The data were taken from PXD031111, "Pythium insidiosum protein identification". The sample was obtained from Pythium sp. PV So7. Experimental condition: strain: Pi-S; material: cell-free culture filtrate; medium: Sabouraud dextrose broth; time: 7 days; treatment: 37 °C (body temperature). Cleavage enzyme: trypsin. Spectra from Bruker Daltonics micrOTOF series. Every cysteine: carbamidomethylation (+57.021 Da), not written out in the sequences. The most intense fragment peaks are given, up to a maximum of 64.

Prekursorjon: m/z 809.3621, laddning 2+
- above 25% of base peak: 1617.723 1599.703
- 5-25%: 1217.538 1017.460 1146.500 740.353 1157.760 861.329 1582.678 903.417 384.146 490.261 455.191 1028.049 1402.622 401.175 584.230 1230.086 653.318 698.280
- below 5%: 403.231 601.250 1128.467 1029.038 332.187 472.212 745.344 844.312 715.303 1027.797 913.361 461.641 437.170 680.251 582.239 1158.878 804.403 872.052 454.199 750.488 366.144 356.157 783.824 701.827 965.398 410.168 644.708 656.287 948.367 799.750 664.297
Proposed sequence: QSGQAENYSYSAANK [99%]
Modifications: none
Monoisotopic mass: 1616.7067 Da
Error: +1.8 ppm
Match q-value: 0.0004
Precursor neutral mass: 1616.710 Da
Identified fragments: [(332.187, "y3"), (384.146, "b4-17"), (401.175, "b4"), (403.231, "y4"), (454.199, "b5-18"), (455.191, "b5-17"), (472.212, "b5"), (490.261, "y5"), (584.230, "b6-17"), (601.250, "b6"), (653.318, "y6"), (664.297, "y12-18^2"), (698.280, "b7-17"), (701.827, "y13^2"), (715.303, "b7"), (740.353, "y7"), (745.344, "y14^2"), (861.329, "b8-17"), (903.417, "y8"), (948.367, "b9-17"), (965.398, "b9"), (1017.460, "y9"), (1128.467, "b10"), (1146.500, "y10"), (1217.538, "y11"), (1402.622, "y13")]